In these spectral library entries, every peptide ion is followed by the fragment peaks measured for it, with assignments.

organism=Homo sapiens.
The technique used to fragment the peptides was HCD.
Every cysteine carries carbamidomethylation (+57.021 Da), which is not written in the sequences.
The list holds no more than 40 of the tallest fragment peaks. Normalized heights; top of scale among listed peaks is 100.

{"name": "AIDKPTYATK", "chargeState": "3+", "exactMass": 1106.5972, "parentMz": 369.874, "peak_list": [[680.363, 100, "y6"], [662.352, 12, "y6-H2O"], [607.275, 8], [583.310, 9, "y5"], [534.255, 6, "PTYAT internal"], [518.788, 5, "y9(2+)"], [516.245, 6], [482.263, 12, "y4"], [476.228, 8], [462.246, 12, "y8(2+)"], [433.209, 11, "PTYA internal"], [404.732, 10, "y7(2+)"], [396.221, 4, "y7-NH3(2+)"], [377.167, 5], [362.172, 6, "PTY internal"], [355.071, 58], [353.183, 31], [344.162, 5, "PTY-H2O internal"], [340.685, 8, "y6(2+)"], [327.078, 4], [325.188, 5], [319.198, 12, "y3"], [309.193, 25], [285.010, 43], [268.979, 6], [262.140, 7], [248.161, 10, "y2"], [244.130, 16, "DK internal"], [235.092, 5], [226.119, 42], [209.093, 17], [198.124, 5], [187.091, 9], [185.129, 8, "b2"], [184.108, 7], [157.134, 65, "a2"], [147.113, 10, "y1"], [136.076, 10, "Y immonium"], [130.087, 6, "y1-NH3"], [129.103, 77, "y1-H2O"]]}
Confidence: very high

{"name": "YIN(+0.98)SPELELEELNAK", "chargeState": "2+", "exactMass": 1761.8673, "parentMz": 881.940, "peak_list": [[1514.902, 5], [1486.723, 8, "y13"], [1417.731, 5], [1285.673, 7, "y11 isotope"], [1284.664, 6, "y11"], [945.496, 5, "y8"], [816.454, 6, "y7"], [768.424, 4], [574.324, 8, "y5"], [469.232, 4, "PELE internal"], [445.277, 8, "y4"], [392.181, 5, "b3"], [340.184, 5], [332.195, 5, "y3"], [315.168, 3, "y3-NH3"], [277.155, 21, "b2"], [270.144, 4], [265.092, 4], [251.151, 3], [249.160, 100, "a2"], [244.165, 3], [228.136, 4, "LN internal"], [227.102, 12, "PE internal"], [226.117, 4], [223.156, 15], [218.150, 4, "y2"], [215.139, 4], [203.067, 5, "N(+0.98)S internal"], [202.083, 4], [197.129, 4], [183.112, 4], [178.134, 5], [147.113, 16, "y1"], [136.086, 4], [136.076, 85, "Y immonium"], [130.086, 5, "y1-NH3"], [129.103, 13, "y1-H2O"], [120.081, 5], [119.050, 6], [110.072, 20]]}
Confidence: very high

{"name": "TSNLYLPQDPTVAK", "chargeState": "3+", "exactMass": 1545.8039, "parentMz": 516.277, "peak_list": [[855.461, 68, "y8"], [758.407, 19, "y7"], [741.382, 30, "y7-NH3"], [657.331, 15], [638.316, 16, "PQDPTV internal"], [630.348, 54, "y6"], [579.281, 26, "b5"], [562.257, 20, "b5-NH3"], [561.269, 19, "b5-H2O"], [544.243, 27], [534.259, 23], [497.311, 27, "y5-H2O"], [428.235, 49, "y8(2+)"], [418.269, 15, "y4"], [416.216, 40, "b4"], [398.206, 17, "b4-H2O"], [395.195, 16], [391.200, 33, "NLY internal"], [388.223, 17, "a4"], [369.215, 25, "PTVA internal"], [341.147, 100, "PQD internal"], [324.120, 25], [317.221, 25, "y3"], [315.168, 20, "SNL internal"], [303.131, 31, "b3"], [298.178, 17, "PTV internal"], [296.125, 16], [280.167, 24, "PTV-H2O internal"], [277.156, 15, "LY internal"], [249.161, 20, "y5-H2O(2+)"], [226.120, 58, "PQ internal"], [218.151, 35, "y2"], [202.083, 15, "SN internal"], [200.140, 29, "y2-H2O"], [181.098, 19], [147.114, 25, "y1"], [136.076, 65, "Y immonium"], [130.087, 21, "y1-NH3"], [129.103, 46, "y1-H2O"], [115.087, 23]]}
Confidence: very high

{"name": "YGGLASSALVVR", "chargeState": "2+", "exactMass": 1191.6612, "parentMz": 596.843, "peak_list": [[1029.609, 24, "y11"], [973.581, 8], [972.592, 16, "y10"], [962.504, 3], [915.559, 6, "y9"], [802.481, 100, "y8"], [790.870, 3], [734.836, 3], [731.442, 84, "y7"], [644.411, 32, "y6"], [557.379, 15, "y5"], [486.341, 16, "y4"], [434.239, 9], [417.216, 7], [391.200, 4, "b4"], [373.257, 11, "y3"], [363.203, 26, "a4"], [358.070, 8], [357.069, 7], [356.071, 7], [355.071, 3], [346.176, 7], [299.173, 9, "GGLA internal"], [287.007, 6], [278.114, 58, "b3"], [274.188, 10, "y2"], [231.099, 3], [228.135, 6, "GGL internal"], [221.093, 22, "b2"], [210.080, 2], [197.130, 3], [193.098, 3, "a2"], [175.120, 13, "y1"], [171.113, 3, "GL internal"], [147.113, 3], [143.118, 6, "GL-CO internal"], [136.076, 36, "Y immonium"], [129.103, 3], [120.081, 6], [110.072, 6]]}
Confidence: very high

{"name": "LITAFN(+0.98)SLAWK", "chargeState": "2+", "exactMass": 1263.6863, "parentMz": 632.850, "peak_list": [[1152.605, 4], [1063.563, 5], [1038.523, 95, "y9"], [1031.516, 5], [939.496, 4], [937.477, 24, "y8"], [866.439, 58, "y7"], [845.422, 18], [731.379, 16], [719.373, 45, "y6"], [678.867, 19], [604.343, 29, "y5"], [535.228, 5], [446.236, 40], [435.080, 6], [433.724, 5, "y7(2+)"], [404.227, 16, "y3"], [333.190, 15, "y2"], [328.222, 13, "b3"], [310.211, 6, "b3-H2O"], [277.153, 6], [272.170, 5], [249.158, 14], [243.133, 6], [227.175, 31, "b2"], [215.139, 6, "IT internal"], [207.112, 5], [199.180, 100, "a2"], [185.128, 6, "LA internal"], [175.118, 11], [173.091, 15, "TA internal"], [159.091, 27, "W immonium"], [158.092, 6], [157.133, 7, "LA-CO internal"], [147.112, 11, "y1"], [145.097, 12, "TA-CO internal"], [136.076, 31], [130.086, 5, "y1-NH3"], [129.102, 12, "y1-H2O"], [120.081, 25, "F immonium"]]}
Confidence: very high